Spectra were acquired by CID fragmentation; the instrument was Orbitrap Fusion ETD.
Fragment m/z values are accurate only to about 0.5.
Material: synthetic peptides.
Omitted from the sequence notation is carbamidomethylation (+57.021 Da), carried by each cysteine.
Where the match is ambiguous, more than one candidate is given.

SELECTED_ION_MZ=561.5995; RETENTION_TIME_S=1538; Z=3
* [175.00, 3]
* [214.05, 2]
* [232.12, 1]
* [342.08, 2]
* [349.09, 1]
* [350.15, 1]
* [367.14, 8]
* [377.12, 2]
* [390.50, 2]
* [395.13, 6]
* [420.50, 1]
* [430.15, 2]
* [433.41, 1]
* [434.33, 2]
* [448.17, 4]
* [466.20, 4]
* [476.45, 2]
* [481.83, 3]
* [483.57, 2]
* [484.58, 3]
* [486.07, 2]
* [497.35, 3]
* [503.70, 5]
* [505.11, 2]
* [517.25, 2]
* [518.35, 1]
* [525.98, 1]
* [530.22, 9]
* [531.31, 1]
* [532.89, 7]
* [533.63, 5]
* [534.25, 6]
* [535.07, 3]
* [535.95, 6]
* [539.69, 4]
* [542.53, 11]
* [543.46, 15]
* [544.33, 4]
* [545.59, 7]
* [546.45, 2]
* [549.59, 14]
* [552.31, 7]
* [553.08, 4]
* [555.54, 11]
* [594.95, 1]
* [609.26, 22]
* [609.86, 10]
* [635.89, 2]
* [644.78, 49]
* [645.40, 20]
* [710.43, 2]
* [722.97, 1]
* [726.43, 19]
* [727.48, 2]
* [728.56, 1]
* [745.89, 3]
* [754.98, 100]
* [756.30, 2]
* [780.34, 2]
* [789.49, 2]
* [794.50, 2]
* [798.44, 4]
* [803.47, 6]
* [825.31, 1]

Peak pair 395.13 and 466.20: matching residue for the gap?
With a residue mass of 71.04, alanine (A) matches the gap of 71.07.

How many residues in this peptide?
Residue count: 16.

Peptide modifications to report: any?
Yes, the following: oxidation on M12.

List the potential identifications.
SSGYASAPHVTM[Oxidation]FSPK
Confidence in the match: near certain

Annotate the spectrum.
| m/z | ion |
|---|---|
| 754.98 | y14++ |
| 644.78 | y12++ |
| 609.26 | y11++ |
| 726.43 | y6 or y13++ |
| 555.54 | precursor-H2O+++ |
| 530.22 | y9++ or b11++ |
| 367.14 | a4 |
| 395.13 | b4 |
| 466.20 | b5 |
| 798.44 | y15++ |
| 448.17 | b5-H2O |
| 481.83 | y8++ |
| 175.00 | b2 |
| 214.05 | b3-H2O |
| 377.12 | b4-H2O |